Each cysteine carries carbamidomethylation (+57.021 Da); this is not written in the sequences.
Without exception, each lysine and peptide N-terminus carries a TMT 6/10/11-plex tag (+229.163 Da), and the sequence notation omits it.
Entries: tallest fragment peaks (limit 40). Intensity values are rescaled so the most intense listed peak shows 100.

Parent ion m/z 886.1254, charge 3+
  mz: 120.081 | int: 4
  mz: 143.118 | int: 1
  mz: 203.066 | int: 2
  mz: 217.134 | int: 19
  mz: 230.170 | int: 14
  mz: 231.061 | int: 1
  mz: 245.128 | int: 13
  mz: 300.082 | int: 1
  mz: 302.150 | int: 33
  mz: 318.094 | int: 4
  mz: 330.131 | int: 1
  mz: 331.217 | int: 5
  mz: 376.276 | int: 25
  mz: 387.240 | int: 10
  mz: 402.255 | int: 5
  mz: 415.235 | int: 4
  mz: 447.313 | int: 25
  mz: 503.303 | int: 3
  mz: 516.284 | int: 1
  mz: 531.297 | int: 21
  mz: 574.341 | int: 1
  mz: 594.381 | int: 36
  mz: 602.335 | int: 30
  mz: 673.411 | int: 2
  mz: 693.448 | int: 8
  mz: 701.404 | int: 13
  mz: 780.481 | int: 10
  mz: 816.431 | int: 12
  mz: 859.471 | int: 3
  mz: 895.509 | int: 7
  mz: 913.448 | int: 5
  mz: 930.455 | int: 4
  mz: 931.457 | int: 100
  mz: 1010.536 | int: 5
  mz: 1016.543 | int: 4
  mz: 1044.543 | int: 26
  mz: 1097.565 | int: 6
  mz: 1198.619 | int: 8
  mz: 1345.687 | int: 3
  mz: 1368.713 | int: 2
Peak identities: 376.28 (y1 +K), 447.31 (y2 +A), 594.38 (y3 +F), 693.45 (y4 +V), 780.48 (y5 +S), 895.51 (y6 +D), 1010.54 (y7 +D), 1097.57 (y8 +S), 1198.62 (y9 +T), 1368.71 (y11 +GI), 331.22 (b1 +T), 402.26 (b2 +A), 531.30 (b3 +E), 602.34 (b4 +A), 701.40 (b5 +V), 816.43 (b6 +D), 931.46 (b7 +D), 1044.54 (b8 +I), 1345.69 (b11 +PFG), 913.45 (b7-18), 503.30 (a3), 574.34 (a4), 673.41 (a5), 1016.54 (a8), 203.07 (internal-SD), 217.13 (internal-PF-28), 231.06 (internal-DD), 245.13 (internal-PF), 300.08 (internal-SDD-18), 302.15 (internal-PFG), 318.09 (internal-SDD), 330.13 (internal-VDD), 415.24 (internal-IPFG), 516.28 (internal-PFGIT), 120.08 (imm(F)), 230.17 (whole tag)
Top candidate: TAEAVDDIPFGITSDDSVFAK - 99%
Modifications: only the fixed ones; Molecular formula: C113[13C]8H188N24[15N]2O40; Calculated monoisotopic mass: 2655.3685 Da; Intensity explained: 96%; Bond coverage: 19 of 20; Neutral mass: 2655.354 Da

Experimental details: Material from Danio rerio was analysed. Sample details: material: liver; time: 21 days exposure. Digestion enzyme: trypsin. MS used: Q Exactive.